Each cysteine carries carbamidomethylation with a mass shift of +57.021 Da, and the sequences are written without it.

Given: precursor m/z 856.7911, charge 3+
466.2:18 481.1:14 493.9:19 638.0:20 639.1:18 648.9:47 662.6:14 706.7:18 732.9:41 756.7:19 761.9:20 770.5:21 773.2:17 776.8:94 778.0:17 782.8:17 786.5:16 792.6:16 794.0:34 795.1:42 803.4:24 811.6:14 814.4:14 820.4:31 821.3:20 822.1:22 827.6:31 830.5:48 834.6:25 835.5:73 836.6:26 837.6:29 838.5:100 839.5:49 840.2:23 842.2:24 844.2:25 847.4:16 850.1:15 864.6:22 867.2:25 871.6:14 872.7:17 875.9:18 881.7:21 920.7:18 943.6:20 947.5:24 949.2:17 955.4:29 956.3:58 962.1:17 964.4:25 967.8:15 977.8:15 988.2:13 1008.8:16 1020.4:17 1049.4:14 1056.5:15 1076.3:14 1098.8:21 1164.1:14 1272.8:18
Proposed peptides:
- SVTELKGDIITN[Deamidated]TM[Oxidation]TLGDIVFKR | 0.95
Modifications: deamidation on N12 and oxidation on M14; Formula: C112H190N28O38S; Precursor error: -0.1 ppm; Backbone bonds with an ion: 11 of 22; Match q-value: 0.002; Order taken from the database: S1-V2, T3-L5, G7-D8, T13-T15, G17-D18, I19-R23
Peak identities: y17³⁺ at 638.0, y11²⁺ at 648.9, y5 at 662.6, y12²⁺ at 706.7, y21³⁺ at 795.1, b15²⁺ at 811.6, b8 at 830.5, y7 at 834.6, b9 at 943.6, y8 at 947.5, y17²⁺ at 956.3, y18²⁺ at 1020.4, b10 at 1056.5, b12 at 1272.8

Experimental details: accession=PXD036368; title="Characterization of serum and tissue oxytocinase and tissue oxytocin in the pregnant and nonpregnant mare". Species sampled: Equus caballus. Peptides were generated by digestion with trypsin. Mass spectrometer used: Orbitrap Fusion. Expect fragment mass errors of up to 0.5 m/z.